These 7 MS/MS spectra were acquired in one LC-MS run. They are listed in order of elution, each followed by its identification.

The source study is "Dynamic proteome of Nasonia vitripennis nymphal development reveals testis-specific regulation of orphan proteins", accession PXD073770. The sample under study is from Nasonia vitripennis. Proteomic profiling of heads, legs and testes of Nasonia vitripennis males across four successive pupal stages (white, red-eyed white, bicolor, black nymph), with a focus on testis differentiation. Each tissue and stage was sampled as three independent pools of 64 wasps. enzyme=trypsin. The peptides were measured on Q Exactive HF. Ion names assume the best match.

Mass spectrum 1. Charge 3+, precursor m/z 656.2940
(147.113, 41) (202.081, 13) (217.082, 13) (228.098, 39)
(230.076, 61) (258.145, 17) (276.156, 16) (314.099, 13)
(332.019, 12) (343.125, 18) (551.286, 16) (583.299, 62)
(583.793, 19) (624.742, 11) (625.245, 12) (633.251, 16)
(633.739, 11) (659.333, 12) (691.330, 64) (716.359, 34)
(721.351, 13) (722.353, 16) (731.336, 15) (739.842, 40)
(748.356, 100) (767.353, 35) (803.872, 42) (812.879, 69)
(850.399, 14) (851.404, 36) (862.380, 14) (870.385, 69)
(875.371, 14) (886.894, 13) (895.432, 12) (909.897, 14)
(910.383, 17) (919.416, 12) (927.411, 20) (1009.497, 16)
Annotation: y1 (147.113); internal ND-CO (202.081); internal TD (217.082); b2 (228.098); internal ND (230.076); y2-H2O (258.145); y2 (276.156); b3 (343.125); y4 (551.286); y10^2 (583.299); y12-CH4SO^2 (659.333); y12^2 (691.330); y13-CH4SO^2 (716.359); y13-NH3^2 (739.842); y13^2 (748.356); y6 (767.353); y14-H2O^2 (803.872); y14^2 (812.879); y15^2 (870.385); y16^2 (927.411); y8 (1009.497)
Ranking:
* [Acetyl]-ANDENTDGVNKSEKM[Oxidation]EK (very high, 99%)
Explained intensity: 74%
Protein: Eukaryotic translation initiation factor 3 subunit D (K7IM66)
Species: Nasonia vitripennis
Residues the ladder does not order: T6-D7, G8-V9, N10-K11, S12-E13, K14-M15

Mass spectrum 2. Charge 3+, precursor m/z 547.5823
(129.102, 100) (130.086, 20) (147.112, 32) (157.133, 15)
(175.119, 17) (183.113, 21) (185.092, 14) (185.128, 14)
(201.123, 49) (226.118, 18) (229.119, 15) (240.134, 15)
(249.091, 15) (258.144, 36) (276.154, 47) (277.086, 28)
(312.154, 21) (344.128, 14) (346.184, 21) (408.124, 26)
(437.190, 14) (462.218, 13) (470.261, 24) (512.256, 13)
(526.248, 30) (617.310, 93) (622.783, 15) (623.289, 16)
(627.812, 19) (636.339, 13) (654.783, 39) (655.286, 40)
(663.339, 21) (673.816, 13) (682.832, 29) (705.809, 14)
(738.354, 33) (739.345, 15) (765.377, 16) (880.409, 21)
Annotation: y1-H2O (129.102); y1-NH3 (130.086); y1 (147.112); internal PQ (226.118); a2 (249.091); y2-H2O (258.144); y2 (276.154); b2 (277.086); b3-CH4SO (344.128); b3 (408.124); parent-CH4SO^3 (526.248); y10^2 (617.310); y5 (636.339); y11-H2O^2 (673.816); y11^2 (682.832); y12-H2O^2 (738.354); y6 (765.377); y7 (880.409)
Ranking:
* M[Oxidation]EMPQKDEMTKEK (very high, 99%)
Explained intensity: 57%
Protein: Uncharacterized protein (A0A7M7IMA8)
Species: Nasonia vitripennis
Residues the ladder does not order: M1-E2, P4-K6, M9-K11

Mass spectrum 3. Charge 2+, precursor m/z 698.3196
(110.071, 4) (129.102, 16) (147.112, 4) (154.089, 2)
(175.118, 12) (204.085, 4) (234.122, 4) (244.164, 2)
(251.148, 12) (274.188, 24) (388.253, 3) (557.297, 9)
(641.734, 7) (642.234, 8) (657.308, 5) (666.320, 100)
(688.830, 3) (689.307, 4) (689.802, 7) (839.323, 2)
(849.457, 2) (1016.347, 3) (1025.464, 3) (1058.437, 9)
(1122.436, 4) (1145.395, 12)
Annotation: y1 (175.118); y5 (557.297); parent-H2O^2 (689.307); parent-NH3^2 (689.802); b6 (839.323); b9-CH4SO (1058.437); b9 (1122.436)
Ranking:
* EYM[Oxidation]NREPGEVR (high, 90%)
Explained intensity: 18%
Protein: Ubiquitin carboxyl-terminal hydrolase (100118820, A0A7M7TE66)
Species: Nasonia vitripennis
Residues the ladder does not order: E1-E6, P7-E9

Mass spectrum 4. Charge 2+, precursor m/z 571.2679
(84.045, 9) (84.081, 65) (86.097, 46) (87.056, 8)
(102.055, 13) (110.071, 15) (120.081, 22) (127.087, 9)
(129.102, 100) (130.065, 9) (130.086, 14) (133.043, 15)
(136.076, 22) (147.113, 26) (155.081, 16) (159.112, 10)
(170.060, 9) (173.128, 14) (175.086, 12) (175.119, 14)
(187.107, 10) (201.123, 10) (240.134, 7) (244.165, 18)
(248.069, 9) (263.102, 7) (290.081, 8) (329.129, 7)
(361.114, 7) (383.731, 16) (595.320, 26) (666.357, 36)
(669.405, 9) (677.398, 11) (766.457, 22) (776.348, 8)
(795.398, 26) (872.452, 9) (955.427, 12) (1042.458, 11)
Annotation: immonium E-H2O (84.045); immonium L/I (86.097); immonium E (102.055); immonium C(cam) (133.043); immonium Y (136.076); a2 (159.112); y1 (175.119); b2 (187.107); b3-H2O (329.129); internal C[Carbamidomethyl]EA (361.114); y5 (595.320); y6 (666.357); y7 (795.398); y8 (955.427); y9 (1042.458)
Ranking:
* VSC[Carbamidomethyl]EAGSYIR (very high, 99%)
Explained intensity: 37%
Protein: Uncharacterized protein (A0A7M6UL74)
Species: Nasonia vitripennis
Residues the ladder does not order: G6-I9

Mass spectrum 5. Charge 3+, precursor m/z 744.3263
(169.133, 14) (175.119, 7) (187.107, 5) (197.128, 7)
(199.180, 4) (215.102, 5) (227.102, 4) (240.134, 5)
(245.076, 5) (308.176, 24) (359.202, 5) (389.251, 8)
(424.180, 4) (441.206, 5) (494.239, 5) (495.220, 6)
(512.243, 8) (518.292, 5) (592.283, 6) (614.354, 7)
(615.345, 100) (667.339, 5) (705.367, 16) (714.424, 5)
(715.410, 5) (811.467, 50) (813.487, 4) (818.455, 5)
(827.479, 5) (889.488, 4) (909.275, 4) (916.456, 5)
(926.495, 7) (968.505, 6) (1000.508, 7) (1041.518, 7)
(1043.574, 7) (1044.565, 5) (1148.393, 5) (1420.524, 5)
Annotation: internal PV-CO (169.133); y1 (175.119); internal PV (197.128); internal PE (227.102); internal PAA (240.134); internal DE (245.076); y5^2 (308.176); y3 (389.251); b5-NH3 (424.180); b5 (441.206); b6-H2O (494.239); b6-NH3 (495.220); b6 (512.243); y4 (518.292); y5 (615.345); y7 (811.467); y8 (926.495); y9 (1041.518); b14 (1420.524)
Ranking:
* ASNPAASMDTDEDDPVPEITR (high, 90%)
Explained intensity: 69%
Protein: vesicle-fusing ATPase (A0A7M7G6V3)
Species: Nasonia vitripennis
Residues the ladder does not order: A1-A5, S7-E12, P15-V16, I19-T20

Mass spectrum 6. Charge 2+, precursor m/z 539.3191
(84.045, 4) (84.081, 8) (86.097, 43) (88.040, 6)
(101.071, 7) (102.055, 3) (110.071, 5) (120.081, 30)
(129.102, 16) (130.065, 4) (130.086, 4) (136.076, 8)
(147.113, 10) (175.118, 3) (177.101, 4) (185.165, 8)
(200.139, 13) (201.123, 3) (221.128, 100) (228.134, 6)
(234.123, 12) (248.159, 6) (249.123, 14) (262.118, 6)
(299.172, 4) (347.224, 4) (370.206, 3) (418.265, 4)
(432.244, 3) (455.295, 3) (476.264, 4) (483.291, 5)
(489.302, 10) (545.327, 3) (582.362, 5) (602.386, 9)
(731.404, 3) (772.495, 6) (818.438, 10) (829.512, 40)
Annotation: immonium K-NH3 (84.081); immonium L/I (86.097); immonium F (120.081); y1-H2O (129.102); y1-NH3 (130.086); y1 (147.113); internal VT (201.123); a2 (221.128); internal GGL (228.134); y2 (248.159); b2 (249.123); internal FGG (262.118); y3 (347.224); y4 (418.265); y5 (489.302); y6 (602.386); b8 (731.404); y8 (772.495); y9 (829.512)
Ranking:
* TFGGLIAAVTK (very high, 99%)
Explained intensity: 73%
Protein: Apolipophorins (100120378, A0A7M7G5E8)
Species: Nasonia vitripennis
Residues the ladder does not order: T1-F2, G4-L5

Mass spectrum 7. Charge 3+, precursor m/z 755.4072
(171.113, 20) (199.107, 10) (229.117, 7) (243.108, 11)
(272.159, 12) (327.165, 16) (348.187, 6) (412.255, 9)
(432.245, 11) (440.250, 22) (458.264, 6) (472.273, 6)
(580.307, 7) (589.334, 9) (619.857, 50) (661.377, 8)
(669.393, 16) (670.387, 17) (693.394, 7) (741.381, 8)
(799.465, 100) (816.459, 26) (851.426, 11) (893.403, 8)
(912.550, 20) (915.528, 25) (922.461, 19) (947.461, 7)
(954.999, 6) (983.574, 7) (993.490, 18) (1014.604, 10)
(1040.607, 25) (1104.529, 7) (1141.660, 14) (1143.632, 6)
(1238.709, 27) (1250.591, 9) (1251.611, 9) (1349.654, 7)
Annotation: y3-NH3 (348.187); b8^2 (458.264); b6 (669.393); b7 (816.459); y7 (851.426); b8 (915.528); y8 (922.461); y9 (993.490); b9 (1014.604); y10-NH3 (1104.529); b10 (1143.632); y11 (1250.591); y12 (1349.654)
Ranking:
* KQADIIFVVEQAADNEKAFK (high, 90%)
Explained intensity: 27%
Protein: Apolipophorins (100120378, A0A7M7G5E8)
Species: Nasonia vitripennis
Residues the ladder does not order: K1-I6, D14-K20